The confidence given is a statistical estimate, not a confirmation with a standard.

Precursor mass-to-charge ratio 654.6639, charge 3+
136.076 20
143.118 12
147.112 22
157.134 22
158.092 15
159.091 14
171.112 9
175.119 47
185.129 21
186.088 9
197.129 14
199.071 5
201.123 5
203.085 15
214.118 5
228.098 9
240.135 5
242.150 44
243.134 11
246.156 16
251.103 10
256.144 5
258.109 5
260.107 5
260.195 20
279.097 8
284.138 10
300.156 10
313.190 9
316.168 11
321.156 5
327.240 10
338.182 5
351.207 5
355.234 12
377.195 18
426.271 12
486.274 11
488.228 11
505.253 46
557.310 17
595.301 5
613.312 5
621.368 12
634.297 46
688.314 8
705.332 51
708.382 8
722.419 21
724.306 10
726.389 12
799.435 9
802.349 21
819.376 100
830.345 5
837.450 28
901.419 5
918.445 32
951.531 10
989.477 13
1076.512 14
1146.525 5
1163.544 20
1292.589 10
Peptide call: AGLLMALESSAVNAEQMAR
Confidence: firm
Alternatives: none found
Mods: none
Chemical formula: C81H140N24O28S2
Monoisotopic mass: 1960.9710 Da
Mass error: -0.6 ppm
Explained intensity: 69%
Backbone bonds with an ion: 16 of 18
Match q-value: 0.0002
Measured neutral mass: 1960.970 Da
Identified fragments:
143.118	int(GL-CO)
157.134	int(AL-CO)
158.092	y1-NH3+
171.112	int(GL)
175.119	y1+
185.129	int(AL)
186.088	int(NA)
203.085	int(MA)
214.118	int(VN)
242.150	b3+
243.134	int(LE)
246.156	y2+
258.109	int(EQ)
260.107	int(QM)
316.168	int(LMA)
327.240	a4+
355.234	b4+
377.195	y3+
486.274	b5+
488.228	y4-NH3+
505.253	y4+
557.310	b6+
634.297	y5+
705.332	y6+
799.435	b8+
802.349	y7-NH3+
819.376	y7+
901.419	y8-NH3+
918.445	y8+
989.477	y9+
1076.512	y10+
1146.525	y11-NH3+
1163.544	y11+
1292.589	y12+

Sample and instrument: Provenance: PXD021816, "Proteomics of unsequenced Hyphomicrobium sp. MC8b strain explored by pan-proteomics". Sample source (organism): Hyphomicrobium sp. MC8b. Recorded for this sample: strain: MC8b; material: cells; medium: mineral minimal medium; time: exponential phase; genome: PRJEB40967. Peptides were produced with trypsin as the protease. The spectra were recorded on Q Exactive HF.